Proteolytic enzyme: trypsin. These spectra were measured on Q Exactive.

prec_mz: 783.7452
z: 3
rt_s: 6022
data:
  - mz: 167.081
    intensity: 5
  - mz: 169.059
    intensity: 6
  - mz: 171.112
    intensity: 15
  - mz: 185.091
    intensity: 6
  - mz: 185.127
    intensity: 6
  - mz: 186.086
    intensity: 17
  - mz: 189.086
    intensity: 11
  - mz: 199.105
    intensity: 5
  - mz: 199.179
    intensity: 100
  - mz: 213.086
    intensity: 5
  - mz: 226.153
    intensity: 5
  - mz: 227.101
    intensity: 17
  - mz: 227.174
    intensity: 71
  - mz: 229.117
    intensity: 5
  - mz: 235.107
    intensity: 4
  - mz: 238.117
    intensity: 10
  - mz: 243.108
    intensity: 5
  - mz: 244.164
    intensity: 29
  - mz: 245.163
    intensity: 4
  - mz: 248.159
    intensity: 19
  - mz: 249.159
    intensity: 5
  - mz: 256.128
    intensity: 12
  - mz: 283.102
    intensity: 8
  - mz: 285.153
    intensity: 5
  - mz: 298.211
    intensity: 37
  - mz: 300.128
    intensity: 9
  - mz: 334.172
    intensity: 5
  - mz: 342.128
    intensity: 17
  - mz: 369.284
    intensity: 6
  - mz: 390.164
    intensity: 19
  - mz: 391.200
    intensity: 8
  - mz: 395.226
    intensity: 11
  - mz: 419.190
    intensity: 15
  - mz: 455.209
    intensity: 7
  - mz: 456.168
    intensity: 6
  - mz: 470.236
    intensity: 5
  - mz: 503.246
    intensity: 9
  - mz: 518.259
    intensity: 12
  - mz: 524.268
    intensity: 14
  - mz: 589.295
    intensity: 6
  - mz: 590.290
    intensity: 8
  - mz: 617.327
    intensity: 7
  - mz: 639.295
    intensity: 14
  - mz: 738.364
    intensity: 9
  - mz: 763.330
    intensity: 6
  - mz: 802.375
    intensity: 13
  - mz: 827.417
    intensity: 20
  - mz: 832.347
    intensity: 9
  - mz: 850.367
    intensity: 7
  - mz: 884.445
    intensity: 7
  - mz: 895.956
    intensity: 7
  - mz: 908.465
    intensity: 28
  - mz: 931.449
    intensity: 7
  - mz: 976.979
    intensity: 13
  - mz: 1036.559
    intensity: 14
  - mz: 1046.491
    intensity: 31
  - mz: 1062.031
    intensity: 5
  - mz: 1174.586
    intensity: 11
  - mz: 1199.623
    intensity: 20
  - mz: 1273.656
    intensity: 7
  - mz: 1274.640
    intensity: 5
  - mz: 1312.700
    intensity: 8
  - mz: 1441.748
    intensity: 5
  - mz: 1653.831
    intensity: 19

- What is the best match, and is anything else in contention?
  LIAVGQNPDEIYKGLVDEFTK, 99%

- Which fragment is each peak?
  248.159 (y2) | 395.226 (y3) | 524.268 (y4) | 639.295 (y5) | 738.364 (y6) | 1036.559 (y9) | 1199.623 (y10) | 1312.700 (y11) | 1653.831 (y14) | 827.417 (y14++) | 884.445 (y15++) | 976.979 (y17++) | 1062.031 (y19++) | 227.174 (b2) | 298.211 (b3) | 1441.748 (b13) | 199.179 (a2) | 171.112 (internal-AV) | 185.091 (internal-PD-CO) | 185.127 (internal-IA) | 186.086 (internal-GQ) | 213.086 (internal-PD) | 243.108 (internal-QN) | 285.153 (internal-VGQ) | 300.128 (internal-GQN) | 342.128 (internal-PDE) | 455.209 (internal-PDEI) | 456.168 (internal-NPDE)